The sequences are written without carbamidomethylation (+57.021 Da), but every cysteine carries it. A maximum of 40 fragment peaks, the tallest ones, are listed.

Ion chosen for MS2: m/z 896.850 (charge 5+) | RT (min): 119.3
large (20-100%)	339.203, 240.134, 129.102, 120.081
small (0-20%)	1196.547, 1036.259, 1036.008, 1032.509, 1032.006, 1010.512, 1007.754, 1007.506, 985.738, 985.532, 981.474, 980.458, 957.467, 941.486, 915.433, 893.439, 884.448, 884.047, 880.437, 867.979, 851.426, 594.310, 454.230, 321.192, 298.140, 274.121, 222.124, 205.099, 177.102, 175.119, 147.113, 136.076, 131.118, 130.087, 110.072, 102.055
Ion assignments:
- 147.113: y1 +K
- 594.310: y6
- 851.426: y8 +EQ
- 980.458: y9 +E
- 1196.547: y11 +SE
- 129.102: y1-H2O
- 130.087: y1-NH3
- 240.134: b2-H2O
- 339.203: b3-H2O
- 454.230: b4-H2O
- 1010.512: b9-H2O
- 102.055: a1
- 893.439: precursor-NH3 5+
Putative IDs:
1) Q(+0.98)KVDSLLENLEKIEKEQSKQAVEMKNDKSEEEQSSSSVK (confidence 15%)
2) QKVDSLLEN(+0.98)LEKIEKEQSKQAVEMKNDKSEEEQSSSSVK (confidence 15%)
3) QKVDSLLENLEKIEKEQSKQAVEMKN(+0.98)DKSEEEQSSSSVK (confidence 10%)
4) QKVDSLLENLEKIEKEQ(+0.98)SKQAVEMKNDKSEEEQSSSSVK (confidence 5%)
These differ only in where the modification sits.

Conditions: The sample was taken from Homo sapiens. Recorded for this sample: material: peripheral blood mononuclear cells; treatment: inflammatory stimulation; extract: nuclear proteins; method: Q Exactive LC-MS/MS. The proteins were cleaved with trypsin. Ions fragmented via HCD.